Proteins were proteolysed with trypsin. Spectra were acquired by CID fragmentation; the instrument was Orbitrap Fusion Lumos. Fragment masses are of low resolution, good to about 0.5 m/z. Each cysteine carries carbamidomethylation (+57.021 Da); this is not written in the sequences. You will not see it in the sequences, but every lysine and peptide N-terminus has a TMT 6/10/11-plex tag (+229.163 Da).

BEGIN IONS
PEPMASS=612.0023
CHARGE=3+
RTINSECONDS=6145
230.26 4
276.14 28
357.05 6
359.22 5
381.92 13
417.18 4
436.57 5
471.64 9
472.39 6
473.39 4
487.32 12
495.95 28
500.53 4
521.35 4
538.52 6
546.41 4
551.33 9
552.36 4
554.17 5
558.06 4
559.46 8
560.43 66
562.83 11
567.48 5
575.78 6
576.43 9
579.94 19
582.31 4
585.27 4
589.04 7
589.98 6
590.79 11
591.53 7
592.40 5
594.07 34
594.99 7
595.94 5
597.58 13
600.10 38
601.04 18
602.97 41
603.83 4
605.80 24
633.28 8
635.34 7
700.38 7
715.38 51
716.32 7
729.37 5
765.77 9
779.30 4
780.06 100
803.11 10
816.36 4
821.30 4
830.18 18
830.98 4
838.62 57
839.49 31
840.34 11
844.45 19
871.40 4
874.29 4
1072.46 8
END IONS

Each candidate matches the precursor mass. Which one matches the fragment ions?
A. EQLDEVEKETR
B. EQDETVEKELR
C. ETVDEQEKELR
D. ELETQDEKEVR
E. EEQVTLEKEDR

Pick A, EQLDEVEKETR. Match counts for b and y ions: 12 for A, 5 for B, 5 for C, 5 for D and 5 for E.

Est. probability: 0.99
Ions assigned:
y2 276.14
b1 359.22
y4++ 381.92
y6++ 495.95
y7-H2O++ 551.33
y7++ 560.43
b3-H2O 582.31
b4 or b8++ 715.38
b9++ 780.06
b5 844.45
b7 1072.46